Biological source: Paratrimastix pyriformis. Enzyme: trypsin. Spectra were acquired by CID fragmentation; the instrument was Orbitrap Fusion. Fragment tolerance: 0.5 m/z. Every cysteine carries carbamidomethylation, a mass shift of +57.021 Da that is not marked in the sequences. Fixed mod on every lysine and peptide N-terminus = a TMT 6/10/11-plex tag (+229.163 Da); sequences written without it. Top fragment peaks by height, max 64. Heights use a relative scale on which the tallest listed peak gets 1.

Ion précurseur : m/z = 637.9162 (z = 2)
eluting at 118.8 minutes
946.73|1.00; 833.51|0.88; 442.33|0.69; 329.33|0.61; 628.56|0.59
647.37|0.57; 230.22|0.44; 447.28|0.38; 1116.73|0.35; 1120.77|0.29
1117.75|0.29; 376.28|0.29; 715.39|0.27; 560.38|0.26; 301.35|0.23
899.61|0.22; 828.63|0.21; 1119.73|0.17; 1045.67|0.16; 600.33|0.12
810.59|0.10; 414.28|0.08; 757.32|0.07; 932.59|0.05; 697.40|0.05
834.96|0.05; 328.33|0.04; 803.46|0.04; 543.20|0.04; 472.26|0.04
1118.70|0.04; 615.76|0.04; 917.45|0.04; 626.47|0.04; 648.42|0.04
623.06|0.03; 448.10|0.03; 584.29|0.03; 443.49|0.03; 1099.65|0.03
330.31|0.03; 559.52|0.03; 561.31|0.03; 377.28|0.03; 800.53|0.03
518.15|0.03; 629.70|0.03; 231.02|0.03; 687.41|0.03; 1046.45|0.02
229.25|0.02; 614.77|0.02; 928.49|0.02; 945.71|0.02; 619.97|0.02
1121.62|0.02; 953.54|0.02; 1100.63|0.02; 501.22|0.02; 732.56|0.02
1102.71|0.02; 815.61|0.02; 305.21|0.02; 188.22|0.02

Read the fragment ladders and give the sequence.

With a charge of 2+, the precursor at m/z 637.9162 amounts to 1273.818 Da as a neutral molecule.

We read the y series from the C-terminus, starting from water plus a proton (19.018):
y1 376.28: +357.26 = K(+229.16)
y2 447.28: +71.00 = A
y3 560.38: +113.10 = L/I
y4 647.37: +86.99 = S
y5 833.51: +186.14 = W
y6 946.73: +113.22 = L/I
Last y -> MH+ (whole peptide): 328.10 = V with the terminal +229.16

From a start of one proton (1.007), the b ions read from the N-terminal end:
b1 329.33: +328.32 = V with the terminal +229.16
b2 442.33: +113.00 = L/I
b3 628.56: +186.23 = W
b4 715.39: +86.83 = S
b5 828.63: +113.24 = L/I
b6 899.61: +70.98 = A
Step from the final b ion to the whole peptide (MH+ - H2O): 357.20 = K(+229.16)

VLWSLAK is the matched peptide, and its calculated mass is 1273.816 Da. The masses do not tell L from I, so that choice is not read from the ladders.

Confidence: very high, 99%
Fragment annotation: 301.35 is a_1 | 329.33 is b_1 | 376.28 is y_1 | 377.28 is y_1 isotope | 414.28 is a_2 | 442.33 is b_2 | 443.49 is b_2 isotope | 447.28 is y_2 | 448.10 is y_2 isotope | 560.38 is y_3 | 561.31 is y_3 isotope | 600.33 is a_3 | 628.56 is b_3 | 629.70 is b_3 isotope | 647.37 is y_4 | 648.42 is y_4 isotope | 687.41 is a_4 | 697.40 is b_4-H2O | 715.39 is b_4 | 800.53 is a_5 | 810.59 is b_5-H2O | 815.61 is y_5-H2O | 828.63 is b_5 | 833.51 is y_5 | 899.61 is b_6 | 928.49 is y_6-H2O | 946.73 is y_6